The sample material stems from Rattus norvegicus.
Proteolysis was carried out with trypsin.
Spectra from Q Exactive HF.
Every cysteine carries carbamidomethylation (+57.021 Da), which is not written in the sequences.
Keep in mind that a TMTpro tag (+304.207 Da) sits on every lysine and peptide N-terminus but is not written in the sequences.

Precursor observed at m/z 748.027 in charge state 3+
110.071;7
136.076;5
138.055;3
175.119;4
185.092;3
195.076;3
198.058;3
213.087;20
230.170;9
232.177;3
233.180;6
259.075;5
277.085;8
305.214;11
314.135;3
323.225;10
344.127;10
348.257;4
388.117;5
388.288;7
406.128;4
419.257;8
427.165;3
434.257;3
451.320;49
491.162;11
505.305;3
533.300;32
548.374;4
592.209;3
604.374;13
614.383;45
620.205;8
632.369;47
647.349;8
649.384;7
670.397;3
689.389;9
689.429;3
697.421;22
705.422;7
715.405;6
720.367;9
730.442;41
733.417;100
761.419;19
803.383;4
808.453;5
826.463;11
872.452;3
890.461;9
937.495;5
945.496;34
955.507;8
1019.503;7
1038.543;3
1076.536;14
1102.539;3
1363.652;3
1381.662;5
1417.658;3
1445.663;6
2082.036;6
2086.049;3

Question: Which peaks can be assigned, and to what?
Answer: {"451.320": "y1 +K", "614.383": "y2 +Y", "761.419": "y3 +M[+15.9949]", "890.461": "y4 +E", "1019.503": "y5 +E", "419.257": "b1 +N", "533.300": "b2 +N", "632.369": "b3 +V", "733.417": "b4 +T", "945.496": "b6 +PD", "1076.536": "b7 +M", "697.421": "y3-CH4SO", "826.463": "y4-CH4SO", "872.452": "y4-H2O", "955.507": "y5-CH4SO", "1102.539": "y6-CH4SO", "1445.663": "y9-CH4SO", "715.405": "b4-H2O", "1417.658": "b10-CH4SO", "505.305": "a2", "604.374": "a3", "705.422": "a4", "185.092": "internal PD-CO", "213.087": "internal PD", "259.075": "internal M[+15.9949]E-H2O", "277.085": "internal M[+15.9949]E", "314.135": "internal TPD", "344.127": "internal PDM", "388.117": "internal M[+15.9949]EE-H2O", "406.128": "internal M[+15.9949]EE", "491.162": "internal PDMM[+15.9949]", "620.205": "internal PDMM[+15.9949]E", "136.076": "Y immonium", "305.214": "whole tag"}

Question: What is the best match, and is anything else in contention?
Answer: NNVTPDMM[+15.9949]EEM[+15.9949]YK 98%

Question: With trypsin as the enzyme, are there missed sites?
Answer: No missed cleavages.

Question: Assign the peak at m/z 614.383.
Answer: For m/z 614.383, the assignment is y2: the last 2 residues (YK), charge 1+.

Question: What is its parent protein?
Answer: Large ribosomal subunit protein uL18 (Rpl5, P09895), residues 229 to 241 (not unique: other genes encoding it, 1).